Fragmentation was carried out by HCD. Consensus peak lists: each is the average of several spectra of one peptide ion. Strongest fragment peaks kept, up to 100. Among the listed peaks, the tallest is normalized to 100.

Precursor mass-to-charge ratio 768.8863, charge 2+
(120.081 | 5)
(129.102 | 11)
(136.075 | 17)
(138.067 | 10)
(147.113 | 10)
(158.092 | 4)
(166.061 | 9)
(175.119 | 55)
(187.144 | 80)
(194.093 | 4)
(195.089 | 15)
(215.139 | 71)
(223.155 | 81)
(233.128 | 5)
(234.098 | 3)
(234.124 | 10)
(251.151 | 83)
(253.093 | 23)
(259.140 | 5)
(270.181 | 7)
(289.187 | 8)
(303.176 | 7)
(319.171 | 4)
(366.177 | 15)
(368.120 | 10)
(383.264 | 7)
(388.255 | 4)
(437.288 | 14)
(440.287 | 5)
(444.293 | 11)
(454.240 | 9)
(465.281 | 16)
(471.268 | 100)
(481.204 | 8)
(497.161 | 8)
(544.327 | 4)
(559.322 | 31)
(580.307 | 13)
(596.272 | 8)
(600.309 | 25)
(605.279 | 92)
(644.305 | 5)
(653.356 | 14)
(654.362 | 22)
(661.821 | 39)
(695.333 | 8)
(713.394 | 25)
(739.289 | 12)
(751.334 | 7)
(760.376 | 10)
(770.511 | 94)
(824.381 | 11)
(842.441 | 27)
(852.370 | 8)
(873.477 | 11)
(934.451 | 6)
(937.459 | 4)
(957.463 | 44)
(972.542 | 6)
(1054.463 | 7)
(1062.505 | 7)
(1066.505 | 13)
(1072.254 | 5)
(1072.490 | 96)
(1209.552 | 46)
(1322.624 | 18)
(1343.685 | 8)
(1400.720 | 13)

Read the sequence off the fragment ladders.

The uncharged mass of the precursor at m/z 768.8863 (2+) is 1535.758 Da.

y ladder, starting at 19.018 for water plus a proton, read from the C-terminus:
y1 175.119: +156.101 = R
y2 303.176: +128.057 = Q
y4 471.268: +168.092 = a gap (could be A + P, in either order)
y5 600.309: +129.041 = E
y6 713.394: +113.085 = L/I
y7 842.441: +129.047 = E
y8 957.463: +115.022 = D
y9 1072.490: +115.027 = D
y10 1209.552: +137.062 = H
y11 1322.624: +113.072 = L/I
MH+ - last y ion: 214.14 = a gap (could be L/I + T, in either order)

b ions read from the N-terminal end; the starting point is a proton (1.007):
b2 215.139: +214.132 = a gap (could be L/I + T, in either order)
b4 465.281: +250.142 = a gap (could be H + L/I, in either order)
b5 580.307: +115.026 = D
b6 695.333: +115.026 = D
b7 824.381: +129.048 = E
b8 937.459: +113.078 = L/I
b9 1066.505: +129.046 = E

Sequence with mass gaps: (214.132 Da)LHDDELE(168.092 Da)QR. Mass does not tell L from I, so L stands for either.

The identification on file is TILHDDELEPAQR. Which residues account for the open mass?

The gap of 214.132 is TI, calculated 214.132.
The gap of 168.092 is PA, calculated 168.090.
Calculated mass 1535.758 Da; observed 1535.758 Da.

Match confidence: 0.99
Fragment assignments: 158.092 y1-NH3 | 175.119 y1 | 187.144 a2 | 215.139 b2 | 223.155 LH-CO internal | 251.151 LH internal | 253.093 HD internal | 303.176 y2 | 366.177 LHD internal | 368.120 HDD internal | 437.288 a4 | 454.240 y4-NH3 | 465.281 b4 | 471.268 y4 | 481.204 LHDD internal | 497.161 HDDE internal | 580.307 b5 | 596.272 y10-H2O++ | 600.309 y5 | 605.279 y10++ | 661.821 y11++ | 695.333 b6 | 713.394 y6 | 760.376 p-NH3++ | 824.381 b7 | 842.441 y7 | 937.459 b8 | 957.463 y8 | 1066.505 b9 | 1072.490 y9 | 1209.552 y10 | 1322.624 y11